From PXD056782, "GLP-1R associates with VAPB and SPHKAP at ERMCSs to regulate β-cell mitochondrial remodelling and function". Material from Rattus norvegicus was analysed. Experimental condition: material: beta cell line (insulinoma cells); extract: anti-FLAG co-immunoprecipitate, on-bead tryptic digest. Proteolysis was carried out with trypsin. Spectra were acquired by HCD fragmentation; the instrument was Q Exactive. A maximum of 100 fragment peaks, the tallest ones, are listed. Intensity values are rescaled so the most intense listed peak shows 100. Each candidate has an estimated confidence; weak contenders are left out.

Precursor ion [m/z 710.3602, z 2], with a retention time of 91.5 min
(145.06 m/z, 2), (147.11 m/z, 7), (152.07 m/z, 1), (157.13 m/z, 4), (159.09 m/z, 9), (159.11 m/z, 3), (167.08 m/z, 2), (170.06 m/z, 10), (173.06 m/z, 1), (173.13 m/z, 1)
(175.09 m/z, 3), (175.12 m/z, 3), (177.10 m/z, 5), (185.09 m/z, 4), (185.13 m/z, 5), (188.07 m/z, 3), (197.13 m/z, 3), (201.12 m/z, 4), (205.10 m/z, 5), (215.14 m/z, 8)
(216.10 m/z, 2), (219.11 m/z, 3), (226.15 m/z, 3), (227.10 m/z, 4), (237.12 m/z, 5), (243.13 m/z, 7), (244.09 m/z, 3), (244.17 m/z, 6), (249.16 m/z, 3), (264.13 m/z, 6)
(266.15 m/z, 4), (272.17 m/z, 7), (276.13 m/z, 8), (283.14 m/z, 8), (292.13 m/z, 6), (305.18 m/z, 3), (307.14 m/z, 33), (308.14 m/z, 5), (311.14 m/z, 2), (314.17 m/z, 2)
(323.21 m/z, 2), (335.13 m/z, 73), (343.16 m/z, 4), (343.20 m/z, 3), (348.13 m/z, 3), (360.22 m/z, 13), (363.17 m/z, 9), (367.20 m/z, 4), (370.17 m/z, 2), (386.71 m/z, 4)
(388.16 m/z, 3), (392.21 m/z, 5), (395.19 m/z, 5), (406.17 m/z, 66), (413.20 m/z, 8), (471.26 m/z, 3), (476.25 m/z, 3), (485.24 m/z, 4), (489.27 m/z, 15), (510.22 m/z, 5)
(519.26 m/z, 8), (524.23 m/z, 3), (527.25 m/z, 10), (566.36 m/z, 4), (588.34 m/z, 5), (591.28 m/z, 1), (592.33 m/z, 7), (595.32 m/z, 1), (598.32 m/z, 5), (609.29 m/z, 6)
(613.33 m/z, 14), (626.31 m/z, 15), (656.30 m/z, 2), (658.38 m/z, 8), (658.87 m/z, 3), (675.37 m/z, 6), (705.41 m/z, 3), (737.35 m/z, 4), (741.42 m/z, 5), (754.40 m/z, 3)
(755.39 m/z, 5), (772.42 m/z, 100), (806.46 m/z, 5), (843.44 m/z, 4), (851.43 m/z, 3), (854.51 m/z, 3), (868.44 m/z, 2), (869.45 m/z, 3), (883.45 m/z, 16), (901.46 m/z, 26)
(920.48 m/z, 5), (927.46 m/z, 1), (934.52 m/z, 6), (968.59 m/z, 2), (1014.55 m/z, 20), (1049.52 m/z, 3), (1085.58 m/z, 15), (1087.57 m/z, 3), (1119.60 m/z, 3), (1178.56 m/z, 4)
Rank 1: (carb)-SGFALEPSVENVK
P(correct): 0.90
Mods: carbamylation on the N-terminus
Error: +1.2 ppm
Matched intensity: 69%
Cleavages seen: 10 of 12
Precursor neutral mass: 1418.706 Da
Order not fixed by the main ion series: S1-G2, N11-V12
Assignments:
147.11	y1
157.13	int AL-CO
167.08	int PS-H2O
170.06	b2-H2O
177.10	int GF-CO
185.09	int PS
185.13	int AL
188.07	b2
205.10	int GF
215.14	int LE-CO
216.10	int EN-CO
219.11	int FA
227.10	int EP
243.13	int LE
244.09	int EN
276.13	int GFA
307.14	a3
314.17	int ALE
335.13	b3
343.16	int VEN
343.20	y3-NH3
360.22	y3
386.71	y7 2+
388.16	b4-H2O
406.17	b4
413.20	int EPSV
471.26	y4-H2O
489.27	y4
519.26	b5
527.25	int PSVEN
588.34	y5
626.31	int PSVENV
675.37	y6
754.40	y7-H2O
755.39	y7-NH3
772.42	y7
883.45	y8-H2O
901.46	y8
1014.55	y9
1085.58	y10